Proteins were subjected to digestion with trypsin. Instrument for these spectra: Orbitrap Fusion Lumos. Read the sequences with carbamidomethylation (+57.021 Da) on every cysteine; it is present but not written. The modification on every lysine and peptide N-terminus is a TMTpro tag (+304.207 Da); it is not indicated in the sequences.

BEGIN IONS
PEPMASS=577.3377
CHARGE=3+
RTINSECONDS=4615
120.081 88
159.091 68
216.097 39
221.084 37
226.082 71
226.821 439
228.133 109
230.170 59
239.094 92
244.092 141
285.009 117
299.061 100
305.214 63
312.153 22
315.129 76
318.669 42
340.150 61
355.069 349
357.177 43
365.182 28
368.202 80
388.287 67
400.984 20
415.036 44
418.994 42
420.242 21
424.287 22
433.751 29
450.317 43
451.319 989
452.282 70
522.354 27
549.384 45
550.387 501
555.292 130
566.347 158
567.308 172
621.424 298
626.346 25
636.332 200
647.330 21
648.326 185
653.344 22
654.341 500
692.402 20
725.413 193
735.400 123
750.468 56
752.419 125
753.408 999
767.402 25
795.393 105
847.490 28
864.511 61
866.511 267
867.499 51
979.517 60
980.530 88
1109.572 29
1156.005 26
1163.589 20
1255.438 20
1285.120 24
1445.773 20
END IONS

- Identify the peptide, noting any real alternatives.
  FDSVLNEAVK
Match probability: 0.99

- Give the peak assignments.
  451.319: y1, 550.387: y2, 621.424: y3, 750.468: y4, 864.511: y5, 452.282: b1, 567.308: b2, 654.341: b3, 753.408: b4, 980.530: b6, 1109.572: b7, 847.490: y5-NH3, 636.332: b3-H2O, 735.400: b4-H2O, 1163.589: b8-NH3, 424.287: a1, 626.346: a3, 725.413: a4, 216.097: int NE-CO, 226.082: int NE-H2O, 228.133: int LN, 244.092: int NE, 315.129: int NEA, 357.177: int LNE, 120.081: F immonium, 305.214: whole tag

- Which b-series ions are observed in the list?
  b1, b2, b3, b4, b6 and b7.